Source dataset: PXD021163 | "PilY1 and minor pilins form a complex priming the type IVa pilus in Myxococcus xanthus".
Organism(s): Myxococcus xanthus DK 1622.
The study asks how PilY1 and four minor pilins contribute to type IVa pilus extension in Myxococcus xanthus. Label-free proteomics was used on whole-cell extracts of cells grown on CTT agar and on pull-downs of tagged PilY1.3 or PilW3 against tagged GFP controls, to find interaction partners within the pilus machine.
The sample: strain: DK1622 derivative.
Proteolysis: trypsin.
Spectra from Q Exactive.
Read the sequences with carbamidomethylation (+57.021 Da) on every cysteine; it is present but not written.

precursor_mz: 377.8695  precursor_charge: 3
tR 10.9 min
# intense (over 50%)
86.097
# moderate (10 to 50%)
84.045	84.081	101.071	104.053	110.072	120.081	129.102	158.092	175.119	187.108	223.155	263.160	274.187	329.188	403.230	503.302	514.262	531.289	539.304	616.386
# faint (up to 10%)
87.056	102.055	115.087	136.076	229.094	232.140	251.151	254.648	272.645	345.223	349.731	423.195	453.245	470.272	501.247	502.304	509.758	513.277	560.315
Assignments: {"y1": 175.119, "y2": 274.187, "y3": 403.230, "y4": 531.289, "y8++": 509.758, "b4": 470.272, "y1-NH3": 158.092, "y4-H2O": 513.277, "y4-NH3": 514.262, "y8-NH3++": 501.247, "b4-NH3": 453.245, "internal-NN": 229.094, "immonium E-H2O": 84.045, "immonium K-NH3": 84.081, "immonium L/I": 86.097, "immonium N": 87.056, "immonium Q": 101.071, "immonium E": 102.055, "immonium M": 104.053}
ID: LKNNMQEVR, confident
Molecular formula: C46H82N16O15S | Monoisotopic mass: 1130.5866 Da | Precursor error: +0.0 ppm | Matched intensity: 62% | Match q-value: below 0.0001 | Source protein: Glutamine--fructose-6-phosphate aminotransferase [isomerizing] (glmS, Q1DF02) | Position in protein: 557-565 | Organism: Myxococcus xanthus | Observed mass: 1130.587 Da | Stretches of unproven order: K2-N4